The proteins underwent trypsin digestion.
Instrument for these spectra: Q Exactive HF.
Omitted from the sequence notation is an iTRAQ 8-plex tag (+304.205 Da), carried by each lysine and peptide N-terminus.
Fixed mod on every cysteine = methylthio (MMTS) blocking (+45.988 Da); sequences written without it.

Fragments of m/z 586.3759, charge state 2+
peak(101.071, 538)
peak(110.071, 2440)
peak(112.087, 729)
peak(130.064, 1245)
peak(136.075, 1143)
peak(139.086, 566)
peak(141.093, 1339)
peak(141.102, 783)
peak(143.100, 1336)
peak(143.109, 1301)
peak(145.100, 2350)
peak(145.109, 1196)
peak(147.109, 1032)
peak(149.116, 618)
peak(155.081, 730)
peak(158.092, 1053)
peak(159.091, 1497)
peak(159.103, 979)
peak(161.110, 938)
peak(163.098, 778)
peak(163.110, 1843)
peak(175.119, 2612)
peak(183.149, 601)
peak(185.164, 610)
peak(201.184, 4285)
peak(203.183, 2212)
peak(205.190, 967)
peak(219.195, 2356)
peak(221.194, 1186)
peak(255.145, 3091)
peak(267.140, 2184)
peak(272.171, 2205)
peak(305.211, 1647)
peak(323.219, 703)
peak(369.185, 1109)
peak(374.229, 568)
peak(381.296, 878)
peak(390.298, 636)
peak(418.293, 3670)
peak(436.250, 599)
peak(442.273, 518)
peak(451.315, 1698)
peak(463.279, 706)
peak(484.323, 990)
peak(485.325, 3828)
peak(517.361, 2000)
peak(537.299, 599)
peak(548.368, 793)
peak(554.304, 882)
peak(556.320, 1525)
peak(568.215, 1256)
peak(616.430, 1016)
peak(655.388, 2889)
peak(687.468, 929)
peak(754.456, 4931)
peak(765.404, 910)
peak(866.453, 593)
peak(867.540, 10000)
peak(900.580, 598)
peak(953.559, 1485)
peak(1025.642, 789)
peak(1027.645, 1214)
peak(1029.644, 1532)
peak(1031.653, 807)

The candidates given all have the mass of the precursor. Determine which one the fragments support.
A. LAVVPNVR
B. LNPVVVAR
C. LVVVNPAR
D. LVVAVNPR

D, sequence LVVAVNPR. Matched b and y ions stand at 4 for A, 3 for B, 7 for C and 10 for D.

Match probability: 0.99
Peak identities: {"112.087": "imm(R-NH3)", "158.092": "y1-NH3", "175.119": "y1", "255.145": "y2-NH3", "272.171": "y2", "305.211": "whole tag", "369.185": "y3-NH3", "390.298": "a1", "418.293": "b1", "517.361": "b2", "556.320": "y5", "616.430": "b3", "655.388": "y6", "687.468": "b4", "754.456": "y7", "900.580": "b6"}